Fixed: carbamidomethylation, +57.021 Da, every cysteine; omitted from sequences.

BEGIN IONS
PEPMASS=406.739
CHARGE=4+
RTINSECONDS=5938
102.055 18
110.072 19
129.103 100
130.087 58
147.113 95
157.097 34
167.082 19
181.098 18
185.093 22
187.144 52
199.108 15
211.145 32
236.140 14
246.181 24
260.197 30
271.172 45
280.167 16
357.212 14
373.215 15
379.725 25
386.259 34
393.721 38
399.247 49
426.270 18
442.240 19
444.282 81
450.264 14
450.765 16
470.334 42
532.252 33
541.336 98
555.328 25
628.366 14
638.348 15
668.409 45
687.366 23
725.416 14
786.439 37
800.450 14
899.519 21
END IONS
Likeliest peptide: KKTEAEVLPSPPTVK, probability 99%
Modified residues: none; Calculated mass: 1622.9243 Da; Matched intensity: 64%; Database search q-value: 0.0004; Measured neutral mass: 1622.927 Da; Order taken from the database: T3-E6, P12-T13
Peak labels:
- y1, 147.11
- y2, 246.18
- y4, 444.28
- y5, 541.34
- y5 2+, 271.17
- y6, 628.37
- y7, 725.42
- b2 2+, 129.10
- b6, 687.37
- b7, 786.44
- b7 2+, 393.72
- b8, 899.52
- b8 2+, 450.26
- y1-NH3, 130.09
- y4-H2O, 426.27
- PS-CO internal, 157.10
- PS-H2O internal, 167.08
- PT-H2O internal, 181.10
- PS internal, 185.09
- PT internal, 199.11
- LP internal, 211.15
- E immonium, 102.06

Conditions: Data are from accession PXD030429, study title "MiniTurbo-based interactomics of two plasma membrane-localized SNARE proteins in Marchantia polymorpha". Taxonomy: Marchantia polymorpha. The study sets up miniTurbo-based proximity biotin labelling in the liverwort Marchantia polymorpha, using the plasma membrane SNARE proteins MpSYP12A and MpSYP13B as baits. Streptavidin pulldowns are compared with a Myc co-immunoprecipitation approach to identify candidate interactors of each SNARE. The proteins were cleaved with trypsin. Spectra from Q Exactive, fragmentation method HCD.